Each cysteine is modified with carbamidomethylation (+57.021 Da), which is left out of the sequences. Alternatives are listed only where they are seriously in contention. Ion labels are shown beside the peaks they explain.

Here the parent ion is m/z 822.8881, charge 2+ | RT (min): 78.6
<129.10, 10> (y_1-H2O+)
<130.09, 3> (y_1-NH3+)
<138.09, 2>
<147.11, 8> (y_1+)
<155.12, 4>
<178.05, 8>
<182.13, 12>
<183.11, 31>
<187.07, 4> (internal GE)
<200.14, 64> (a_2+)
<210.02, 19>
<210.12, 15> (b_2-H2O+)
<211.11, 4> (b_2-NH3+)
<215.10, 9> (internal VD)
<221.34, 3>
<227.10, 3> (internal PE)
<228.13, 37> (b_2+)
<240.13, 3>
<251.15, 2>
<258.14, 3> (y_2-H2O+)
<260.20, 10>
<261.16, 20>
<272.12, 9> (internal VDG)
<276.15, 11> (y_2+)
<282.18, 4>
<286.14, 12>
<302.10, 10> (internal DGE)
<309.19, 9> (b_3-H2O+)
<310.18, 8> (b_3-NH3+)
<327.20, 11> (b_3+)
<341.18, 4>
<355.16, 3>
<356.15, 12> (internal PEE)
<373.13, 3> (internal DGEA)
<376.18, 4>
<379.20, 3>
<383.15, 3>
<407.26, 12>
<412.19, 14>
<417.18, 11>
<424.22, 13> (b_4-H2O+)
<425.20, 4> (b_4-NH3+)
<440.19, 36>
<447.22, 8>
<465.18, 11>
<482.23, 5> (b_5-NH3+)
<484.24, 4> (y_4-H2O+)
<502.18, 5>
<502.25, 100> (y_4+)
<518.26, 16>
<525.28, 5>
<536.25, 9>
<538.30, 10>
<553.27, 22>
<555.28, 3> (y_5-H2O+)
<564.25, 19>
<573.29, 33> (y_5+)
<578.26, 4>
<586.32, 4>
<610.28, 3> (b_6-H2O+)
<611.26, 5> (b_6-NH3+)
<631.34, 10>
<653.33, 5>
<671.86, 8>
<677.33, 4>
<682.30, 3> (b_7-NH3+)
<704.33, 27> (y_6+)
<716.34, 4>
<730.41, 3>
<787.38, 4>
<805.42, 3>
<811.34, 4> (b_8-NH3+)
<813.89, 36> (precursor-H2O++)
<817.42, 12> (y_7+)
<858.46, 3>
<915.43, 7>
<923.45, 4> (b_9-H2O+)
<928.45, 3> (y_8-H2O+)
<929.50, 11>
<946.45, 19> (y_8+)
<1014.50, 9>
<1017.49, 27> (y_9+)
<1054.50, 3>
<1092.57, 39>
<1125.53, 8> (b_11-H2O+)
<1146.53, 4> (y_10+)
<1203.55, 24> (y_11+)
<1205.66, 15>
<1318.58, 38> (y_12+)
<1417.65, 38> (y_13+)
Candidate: QVVDGEAEIMAPEEK
Conf.: 90%
Other contenders: none found
PTMs: none
Molecular formula: C69H113N17O27S
Precursor error: -5.8 ppm
Bond coverage: 12 of 14
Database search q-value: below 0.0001
Source protein: MaoC-like domain-containing protein (PA3302, G3XD52)
Protein positions: 128-142
Taxon: Pseudomonas aeruginosa
Precursor neutral mass: 1643.762 Da
Stretches of unproven order: Q1-V2, P12-E13
Probably mixed in: SSQHIYAQVIAADGGK/2 at m/z 822.92, with y_3+ = 261.16, y_4+ = 376.18, b_4+ = 440.19, y_5+ = 447.22, y_6+ = 518.26, b_5+ = 553.27, y_7+ = 631.34, b_6+ = 716.34, y_8+ = 730.41, y_9+ = 858.46, b_8+ = 915.43, y_10+ = 929.50, b_9+ = 1014.50, y_11+ = 1092.57, y_12+ = 1205.66

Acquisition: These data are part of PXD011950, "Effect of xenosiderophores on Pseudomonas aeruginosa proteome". Derived from Pseudomonas aeruginosa PAO1. Sample details: strain: PAO1; material: cell lysate; medium: iron-starvation medium. Digestion was done with trypsin. The mass spectrometer was Q Exactive.